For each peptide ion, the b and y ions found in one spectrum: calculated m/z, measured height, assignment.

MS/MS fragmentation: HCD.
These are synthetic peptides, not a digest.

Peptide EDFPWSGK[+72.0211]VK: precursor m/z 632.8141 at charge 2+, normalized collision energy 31
(147.113, 44) y1
(245.077, 68) b2
(246.181, 6) y2
(388.719, 4) y6(2+)
(392.145, 6) b3
(437.245, 100) y7(2+)
(446.297, 5) y3
(489.198, 2) b4
(503.319, 18) y4
(510.779, 9) y8(2+)
(568.293, 5) y9(2+)
(590.351, 62) y5
(762.309, 1) b6
(776.430, 40) y6
(873.483, 81) y7
(1019.447, 4) b8
(1020.551, 7) y8
(1118.515, 1) b9
(1135.578, 1) y9

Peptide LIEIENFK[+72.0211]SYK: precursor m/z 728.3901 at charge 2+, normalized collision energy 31
(147.113, 30) y1
(227.175, 100) b2
(310.176, 12) y2
(356.218, 61) b3
(397.208, 32) y3
(429.721, 6) y6(2+)
(550.785, 4) y8(2+)
(597.324, 21) y4
(744.393, 21) y5
(858.436, 60) y6
(987.478, 88) y7
(1100.562, 44) y8
(1229.605, 93) y9
(1342.689, 11) y10

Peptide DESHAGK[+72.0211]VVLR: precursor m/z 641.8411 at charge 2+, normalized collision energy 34
(175.119, 100) y1
(245.077, 5) b2
(288.203, 10) y2
(469.168, 11) b4
(476.290, 23) y8(2+)
(519.806, 24) y9(2+)
(540.205, 15) b5
(686.456, 8) y5
(743.477, 61) y6
(797.342, 5) b7
(814.515, 79) y7
(951.573, 8) y8
(995.479, 5) b9

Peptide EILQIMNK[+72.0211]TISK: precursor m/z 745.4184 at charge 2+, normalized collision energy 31
(147.113, 51) y1
(234.145, 27) y2
(243.134, 56) b2
(347.229, 6) y3
(356.218, 16) b3
(447.242, 4) y7(2+)
(448.277, 24) y4
(484.277, 28) b4
(503.784, 3) y8(2+)
(567.813, 4) y9(2+)
(597.361, 7) b5
(624.355, 5) y10(2+)
(648.393, 15) y5
(672.366, 2) b11(2+)
(728.401, 62) b6
(762.436, 40) y6
(842.444, 4) b7
(893.476, 100) y7
(1006.560, 91) y8
(1134.619, 8) y9
(1247.703, 21) y10